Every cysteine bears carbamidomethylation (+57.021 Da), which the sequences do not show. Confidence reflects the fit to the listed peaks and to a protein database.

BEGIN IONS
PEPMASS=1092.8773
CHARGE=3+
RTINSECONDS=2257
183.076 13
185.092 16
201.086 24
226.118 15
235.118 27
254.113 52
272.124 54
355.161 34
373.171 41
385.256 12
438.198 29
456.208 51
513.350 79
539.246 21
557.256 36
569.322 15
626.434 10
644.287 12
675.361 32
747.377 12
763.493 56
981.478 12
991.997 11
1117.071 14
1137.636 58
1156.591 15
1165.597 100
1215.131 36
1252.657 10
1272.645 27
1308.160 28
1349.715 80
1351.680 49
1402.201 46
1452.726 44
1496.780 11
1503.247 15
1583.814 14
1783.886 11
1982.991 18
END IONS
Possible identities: {"(ac)-ASATTTSADVPHIAQAESFPDGTTDHIPLRK": "99%"}
PTMs: acetylation on the N-terminus | Formula: C141H222N40O50 | Precursor error: +1.3 ppm | Intensity explained: 91% | Bonds covered: 20 of 30 | Source protein: Acyl-CoA desaturase (CTHT_0029500, G0S862) | Residues: 2-32 | Neutral mass: 3275.610 Da
Annotated peaks: {"y4": 513.350, "y5 +I": 626.434, "y6 +H": 763.493, "y10": 1137.636, "y10²⁺": 569.322, "y11 +D": 1252.657, "y12 +P": 1349.715, "y12²⁺": 675.361, "y13 +F": 1496.780, "y14 +S": 1583.814, "y16 +AE": 1783.886, "y18 +AQ": 1982.991, "y18²⁺": 991.997, "y20²⁺ +HI": 1117.071, "y21²⁺ +P": 1165.597, "y22²⁺ +V": 1215.131, "y23²⁺ +D": 1272.645, "y24²⁺ +A": 1308.160, "y25²⁺ +S": 1351.680, "y26²⁺ +T": 1402.201, "y27²⁺ +T": 1452.726, "y28²⁺ +T": 1503.247, "b2 +(ac)-AS": 201.086, "b3 +A": 272.124, "b4 +T": 373.171, "y21-H2O²⁺": 1156.591, "b2-H2O": 183.076, "b3-H2O": 254.113, "b4-H2O": 355.161, "b5-H2O": 456.208, "b6-H2O": 557.256, "b7-H2O": 644.287, "PH internal": 235.118}

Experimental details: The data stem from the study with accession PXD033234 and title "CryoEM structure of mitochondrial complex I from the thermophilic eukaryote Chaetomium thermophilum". Sample origin: Thermochaetoides thermophila. The sample: material: purified mitochondrial complex I. Protease used: trypsin. MS2 spectra: HCD, acquired on Orbitrap Fusion Lumos.